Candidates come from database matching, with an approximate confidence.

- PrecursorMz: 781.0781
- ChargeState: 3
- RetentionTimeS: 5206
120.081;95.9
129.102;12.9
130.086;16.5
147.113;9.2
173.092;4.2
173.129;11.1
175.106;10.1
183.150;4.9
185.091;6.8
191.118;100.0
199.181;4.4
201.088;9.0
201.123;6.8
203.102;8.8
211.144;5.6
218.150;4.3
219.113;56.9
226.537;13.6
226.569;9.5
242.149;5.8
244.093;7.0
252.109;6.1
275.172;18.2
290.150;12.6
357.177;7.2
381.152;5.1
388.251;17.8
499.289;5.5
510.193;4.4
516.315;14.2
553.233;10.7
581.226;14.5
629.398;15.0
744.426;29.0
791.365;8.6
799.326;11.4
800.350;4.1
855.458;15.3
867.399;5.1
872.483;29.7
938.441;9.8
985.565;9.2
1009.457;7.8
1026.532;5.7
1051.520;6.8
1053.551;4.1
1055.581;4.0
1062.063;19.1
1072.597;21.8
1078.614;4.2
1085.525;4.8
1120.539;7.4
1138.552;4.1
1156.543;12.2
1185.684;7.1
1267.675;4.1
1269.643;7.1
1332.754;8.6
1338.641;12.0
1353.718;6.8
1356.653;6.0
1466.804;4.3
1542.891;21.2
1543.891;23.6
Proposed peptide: AFAEEGGHPIFLSIQDIQLGAK
Reliability: very high
Other candidates: none close
PTMs: none | Chemical formula: C107H165N27O32 | Calculated mass: 2340.2114 Da | Mass error: +0.5 ppm | Bond coverage: 15 of 21 | Measured neutral mass: 2340.212 Da | Stretches of unproven order: A1-F2, E4-H8, P9-I10
Annotation:
191.118: a2
120.081: Imm-F
219.113: b2
872.483: y8
744.426: y7
1543.891: y14 13C
1072.597: y10
1542.891: y14
1062.063: y20++
275.172: y3
388.251: y4
130.086: y1-NH3
855.458: y8-NH3
629.398: y6
516.315: y5
129.102: y1-H2O
290.150: b3
1156.543: b11
1338.641: b13-H2O
799.326: b8
147.113: y1
985.565: y9
201.088: int. AE
1332.754: y12
357.177: int. IQD
1185.684: y11
244.093: int. QD
201.123: y2-NH3
252.109: int. GGH
1356.653: b13
242.149: int. IQ
1026.532: y19++
211.144: int. PI
499.289: y5-NH3
381.152: int. EGGH
183.150: int. PI-CO
218.150: y2
173.092: int. AE-CO
1055.581: y10-NH3

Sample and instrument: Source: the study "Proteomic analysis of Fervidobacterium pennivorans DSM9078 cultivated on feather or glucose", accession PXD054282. Species of origin: Fervidobacterium pennivorans DSM 9078. Sample details: strain: DSM 9078; genome: CP003260. The peptides come from proteins digested with trypsin. The experiment used Orbitrap Exploris 480 as its mass spectrometer.